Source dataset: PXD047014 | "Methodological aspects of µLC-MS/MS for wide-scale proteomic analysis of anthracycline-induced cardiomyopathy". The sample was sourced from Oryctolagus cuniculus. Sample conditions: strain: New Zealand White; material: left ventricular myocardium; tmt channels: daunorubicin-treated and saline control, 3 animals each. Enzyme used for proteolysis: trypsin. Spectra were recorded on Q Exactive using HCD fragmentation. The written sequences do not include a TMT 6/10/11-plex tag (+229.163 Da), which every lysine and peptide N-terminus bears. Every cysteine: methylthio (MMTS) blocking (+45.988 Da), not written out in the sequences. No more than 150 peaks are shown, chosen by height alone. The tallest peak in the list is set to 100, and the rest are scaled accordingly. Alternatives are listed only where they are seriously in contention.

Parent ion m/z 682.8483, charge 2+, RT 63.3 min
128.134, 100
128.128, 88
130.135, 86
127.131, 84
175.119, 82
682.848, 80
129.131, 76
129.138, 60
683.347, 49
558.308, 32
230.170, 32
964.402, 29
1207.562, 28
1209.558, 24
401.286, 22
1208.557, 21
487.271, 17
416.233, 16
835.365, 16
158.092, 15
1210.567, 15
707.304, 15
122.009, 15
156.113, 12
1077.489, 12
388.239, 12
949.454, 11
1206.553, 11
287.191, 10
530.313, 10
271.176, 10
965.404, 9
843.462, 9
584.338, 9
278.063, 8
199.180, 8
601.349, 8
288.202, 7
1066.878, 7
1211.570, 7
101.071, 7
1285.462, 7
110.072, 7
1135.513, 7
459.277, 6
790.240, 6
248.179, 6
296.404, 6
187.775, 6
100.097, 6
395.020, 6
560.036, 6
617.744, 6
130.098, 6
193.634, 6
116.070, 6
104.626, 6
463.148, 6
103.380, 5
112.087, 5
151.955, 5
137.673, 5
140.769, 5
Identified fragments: 175.119: y1, 288.202: y2, 401.286: y3, 949.454: y8, 287.191: b1, 416.233: b2, 487.271: b3, 558.308: b4, 707.304: b5, 835.365: b6, 964.402: b7, 1077.489: b8, 158.092: y1-NH3, 271.176: y2-NH3, 388.239: a2, 459.277: a3, 530.313: a4, 682.848: precursor^2, 278.063: internal-CQ, 101.071: Q immonium, 112.087: R-NH3 immonium, 230.170: intact tag, 127.131: tag reporter, 128.128: tag reporter, 128.134: tag reporter, 129.131: tag reporter, 129.138: tag reporter, 130.135: tag reporter, 683.347: precursor^2 13C, 965.404: b7 13C
Suggested sequence: GEAACQELLR
Confidence: 0.99
Molecular formula: C53[13C]4H98N15[15N]O18S2
Calculated monoisotopic mass: 1363.6791 Da
Precursor error: +2.2 ppm
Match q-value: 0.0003
Protein: Nucleolar protein 3 (NOL3, G1SYD5)